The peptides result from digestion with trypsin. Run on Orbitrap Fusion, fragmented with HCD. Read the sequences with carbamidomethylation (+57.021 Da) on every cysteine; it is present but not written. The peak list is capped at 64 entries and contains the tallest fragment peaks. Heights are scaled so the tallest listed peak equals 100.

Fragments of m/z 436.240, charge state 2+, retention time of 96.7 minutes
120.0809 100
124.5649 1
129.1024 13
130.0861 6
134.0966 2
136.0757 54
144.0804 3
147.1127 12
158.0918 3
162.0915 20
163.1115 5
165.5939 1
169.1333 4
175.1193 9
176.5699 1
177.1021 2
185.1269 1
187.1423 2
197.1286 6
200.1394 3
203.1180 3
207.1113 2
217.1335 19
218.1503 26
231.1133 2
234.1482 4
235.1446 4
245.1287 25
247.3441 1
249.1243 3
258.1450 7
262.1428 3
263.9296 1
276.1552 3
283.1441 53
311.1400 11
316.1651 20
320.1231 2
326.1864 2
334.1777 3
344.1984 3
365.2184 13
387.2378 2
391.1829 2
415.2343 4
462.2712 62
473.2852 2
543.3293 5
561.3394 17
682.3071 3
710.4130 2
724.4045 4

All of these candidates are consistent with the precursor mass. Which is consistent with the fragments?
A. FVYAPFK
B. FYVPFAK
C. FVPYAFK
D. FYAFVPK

Answer: B

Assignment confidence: firm, 99%
Peak identities:
- y1+, 147.1127
- y2+, 218.1503
- y3+, 365.2184
- y4+, 462.2712
- y5+, 561.3394
- y6+, 724.4045
- b2+, 311.1400
- y1-H2O+, 129.1024
- y1-NH3+, 130.0861
- y2-H2O+, 200.1394
- a2+, 283.1441
- int(VP-CO), 169.1333
- int(VP), 197.1286
- int(PF-CO), 217.1335
- int(PF), 245.1287
- int(PFA), 316.1651
- int(VPF), 344.1984
- int(VPFA), 415.2343
- Imm-F, 120.0809
- Imm-Y, 136.0757